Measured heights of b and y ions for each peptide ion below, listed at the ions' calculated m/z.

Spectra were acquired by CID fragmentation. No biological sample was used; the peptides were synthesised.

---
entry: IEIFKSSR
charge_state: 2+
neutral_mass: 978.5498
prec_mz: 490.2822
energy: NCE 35
mzs: [175.119,239.143,243.134,262.151,312.677,316.194,349.183,356.218,369.219,403.226,433.740,477.278,503.286,624.346,631.381,718.413,737.430,805.445,866.473]
intensities: [5.0,2.0,56.0,4.0,6.0,6.0,31.0,14.0,100.0,1.0,46.0,42.0,4.0,71.0,2.0,2.0,69.0,1.0,5.0]
assignment: ["y1","y4^2","b2","y2","y5^2","b5^2","y3","b3","y6^2","b7^2","y7^2","y4","b4","y5","b5","b6","y6","b7","y7"]

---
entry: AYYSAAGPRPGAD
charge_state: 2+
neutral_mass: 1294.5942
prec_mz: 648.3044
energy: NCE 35
mzs: [235.108,262.103,359.156,370.688,398.171,406.206,469.230,485.203,515.257,517.756,531.254,546.267,556.240,581.786,612.310,612.786,627.277,669.331,684.299,740.369,811.406,898.438,937.453,1034.505,1061.501,1091.527]
intensities: [8.0,8.0,26.0,3.0,4.0,2.0,6.0,6.0,28.0,9.0,39.0,7.0,20.0,100.0,66.0,23.0,56.0,99.0,26.0,59.0,13.0,18.0,43.0,11.0,18.0,2.0]
assignment: ["b2","y3","y4","y8^2","b3","y9^2","b9^2","b4","y5","b10^2","y11^2","b11^2","b5","b12^2","y6","y12^2","b6","y7","b7","y8","y9","y10","b9","b10","y11","b11"]

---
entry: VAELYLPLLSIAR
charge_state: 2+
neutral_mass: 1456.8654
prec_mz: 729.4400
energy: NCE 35
mzs: [300.155,359.240,385.250,413.239,446.272,559.356,576.303,644.387,672.440,689.387,769.493,882.577,899.524,1012.608,1045.641,1099.640,1158.724,1287.767]
intensities: [6.0,2.0,2.0,9.0,12.0,4.0,19.0,6.0,2.0,50.0,100.0,46.0,2.0,7.0,34.0,2.0,7.0,1.0]
assignment: ["b3","y3","y7^2","b4","y4","y5","b5","y11^2","y6","b6","y7","y8","b8","b9","y9","b10","y10","y11"]

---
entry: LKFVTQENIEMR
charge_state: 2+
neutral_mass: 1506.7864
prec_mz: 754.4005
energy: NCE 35
mzs: [242.186,306.159,359.218,389.255,396.189,435.202,480.761,488.323,510.743,537.303,548.286,560.277,589.371,601.824,633.811,662.329,667.345,697.858,717.429,791.372,846.472,919.430,960.515,1020.478,1073.599,1119.546,1202.642,1266.615,1333.682]
intensities: [14.3,22.4,4.1,12.2,2.0,12.2,4.1,20.4,6.1,16.3,12.2,4.1,24.5,10.2,8.2,32.6,6.1,44.9,30.6,28.6,6.1,34.7,4.1,97.9,12.2,42.8,24.5,100.0,10.2]
assignment: ["b2","y2","b6^2","b3","y6^2","y3","b8^2","b4","y8^2","b9^2","y4","y9^2","b5","b10^2","y10^2","y5","b11^2","y11^2","b6","y6","b7","y7","b8","y8","b9","y9","b10","y10","b11"]

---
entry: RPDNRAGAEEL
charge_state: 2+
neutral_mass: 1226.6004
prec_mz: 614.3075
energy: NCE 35
mzs: [254.161,320.170,355.688,369.188,384.199,419.718,430.217,483.231,484.239,487.731,518.246,536.257,548.760,589.283,639.332,745.384,859.427,974.454,1071.506]
intensities: [24.0,3.0,1.0,57.0,3.0,3.0,1.0,4.0,28.0,1.0,3.0,19.0,56.0,2.0,2.0,4.0,100.0,24.0,9.0]
assignment: ["b2","b5^2","b6^2","b3","b7^2","b8^2","y8^2","b4","b9^2","y9^2","y5","y10^2","b10^2","y6","b5","y7","y8","y9","y10"]

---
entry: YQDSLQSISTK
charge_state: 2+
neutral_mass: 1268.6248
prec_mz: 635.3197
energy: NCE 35
mzs: [248.160,292.129,335.193,407.156,448.277,494.188,535.309,553.788,607.272,663.367,735.331,776.451,822.363,863.483,935.447,978.510,1022.479,1106.569]
intensities: [2.0,30.0,21.0,10.0,5.0,4.0,24.0,8.0,8.0,23.0,7.0,10.0,2.0,21.0,8.0,100.0,1.0,2.0]
assignment: ["y2","b2","y3","b3","y4","b4","y5","y10^2","b5","y6","b6","y7","b7","y8","b8","y9","b9","y10"]

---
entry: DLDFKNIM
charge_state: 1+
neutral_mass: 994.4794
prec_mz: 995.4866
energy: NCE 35
mzs: [344.145,491.214,505.280,619.309,652.349,733.352,767.376,846.436,880.460]
intensities: [7.0,10.0,6.0,7.0,15.0,26.0,5.0,100.0,12.0]
assignment: ["b3","b4","y4","b5","y5","b6","y6","b7","y7"]

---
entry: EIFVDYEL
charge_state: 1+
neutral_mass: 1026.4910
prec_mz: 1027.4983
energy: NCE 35
mzs: [390.202,424.208,489.271,539.235,604.298,638.303,767.361,785.372,896.404]
intensities: [5.0,2.0,9.0,2.0,16.0,8.0,58.0,14.0,100.0]
assignment: ["b3","y3","b4","y4","b5","y5","b6","y6","b7"]

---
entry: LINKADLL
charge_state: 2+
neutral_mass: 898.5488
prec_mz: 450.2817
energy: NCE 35
mzs: [132.102,227.175,245.186,328.192,337.198,341.218,360.213,384.734,393.740,431.250,469.313,540.350,559.345,655.377,673.388,768.461,786.472]
intensities: [4.0,29.0,4.0,2.0,1.0,3.0,5.0,16.0,10.0,2.0,2.0,3.0,4.0,10.0,100.0,35.0,5.0]
assignment: ["y1","b2","y2","b6^2","y6^2","b3","y3","b7^2","y7^2","y4","b4","b5","y5","b6","y6","b7","y7"]

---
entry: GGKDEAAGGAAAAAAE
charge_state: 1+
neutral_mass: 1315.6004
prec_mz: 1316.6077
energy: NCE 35
mzs: [558.252,629.289,686.310,688.326,743.332,759.363,814.369,830.400,885.406,956.443,959.443,1027.480,1098.517,1169.555,1202.565]
intensities: [7.0,13.0,4.0,3.0,8.0,3.0,25.0,2.0,30.0,54.0,2.0,72.0,84.0,100.0,7.0]
assignment: ["b6","b7","b8","y9","b9","y10","b10","y11","b11","b12","y12","b13","b14","b15","y14"]

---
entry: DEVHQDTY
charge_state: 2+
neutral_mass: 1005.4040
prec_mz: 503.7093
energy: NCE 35
mzs: [182.081,245.077,283.129,344.145,381.674,398.156,413.172,446.196,481.204,526.214,609.263,663.273,724.290,762.342,825.337]
intensities: [41.0,13.0,14.0,4.0,2.0,1.0,27.0,2.0,13.0,3.0,4.0,9.0,16.0,18.0,100.0]
assignment: ["y1","b2","y2","b3","y6^2","y3","b7^2","y7^2","b4","y4","b5","y5","b6","y6","b7"]

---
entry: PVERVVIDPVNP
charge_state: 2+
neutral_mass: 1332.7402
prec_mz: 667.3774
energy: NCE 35
mzs: [326.171,340.708,454.764,482.272,552.824,581.341,609.846,753.414,852.483,1008.584]
intensities: [6.0,9.0,9.0,19.0,9.0,39.0,20.0,100.0,59.0,11.0]
assignment: ["b3","b6^2","b8^2","b4","b10^2","b5","b11^2","y7","y8","y9"]